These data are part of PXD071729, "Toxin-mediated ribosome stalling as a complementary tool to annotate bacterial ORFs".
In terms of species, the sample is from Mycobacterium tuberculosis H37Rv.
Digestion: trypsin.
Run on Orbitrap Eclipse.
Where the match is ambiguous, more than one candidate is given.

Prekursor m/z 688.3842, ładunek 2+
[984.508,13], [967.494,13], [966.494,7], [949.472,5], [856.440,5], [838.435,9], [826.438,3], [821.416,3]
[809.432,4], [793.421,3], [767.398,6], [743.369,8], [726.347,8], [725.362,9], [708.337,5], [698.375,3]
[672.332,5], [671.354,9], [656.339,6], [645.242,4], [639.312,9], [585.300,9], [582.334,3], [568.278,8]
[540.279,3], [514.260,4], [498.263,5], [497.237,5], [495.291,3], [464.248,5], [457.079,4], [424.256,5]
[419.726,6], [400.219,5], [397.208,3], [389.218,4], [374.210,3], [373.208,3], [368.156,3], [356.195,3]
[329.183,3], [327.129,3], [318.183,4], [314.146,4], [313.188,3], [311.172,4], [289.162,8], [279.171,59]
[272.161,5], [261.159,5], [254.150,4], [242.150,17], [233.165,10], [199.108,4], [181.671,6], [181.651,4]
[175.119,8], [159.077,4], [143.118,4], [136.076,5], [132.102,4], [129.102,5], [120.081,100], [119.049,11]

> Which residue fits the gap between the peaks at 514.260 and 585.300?
Observed 71.040, residue mass 71.037, matched to alanine (A).

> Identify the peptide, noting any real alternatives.
SALQNAASIAGLFL
Assignment confidence: high
Other candidates: none

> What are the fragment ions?
  120.081 Imm-F
  279.171 y2
  242.150 internal LQ
  984.508 b11
  967.494 b11-NH3
  585.300 b6
  639.312 b7-NH3
  725.362 b8-H2O
  838.435 b9-H2O
  568.278 b6-NH3
  743.369 b8
  726.347 b8-NH3
  966.494 b11-H2O
  656.339 b7
  261.159 y2-H2O
  272.161 b3
  497.237 b5-NH3
  400.219 b4
  318.183 internal GLF
  314.146 internal QNA
  514.260 b5
  159.077 b2
  254.150 b3-H2O
  389.218 internal AGLF
  132.102 y1
  356.195 internal LQN
  329.183 internal SIAG
  313.188 internal ALQ

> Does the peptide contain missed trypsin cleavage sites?
There are none.

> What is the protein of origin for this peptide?
Chaperonin GroEL 2 (groEL2, P9WPE7), residues 499 to 512.

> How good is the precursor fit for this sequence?
Calculated m/z 688.3826 implies an error of +2.3 ppm.

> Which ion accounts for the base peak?
For m/z 120.081, the assignment is Imm-F: the immonium ion of phenylalanine.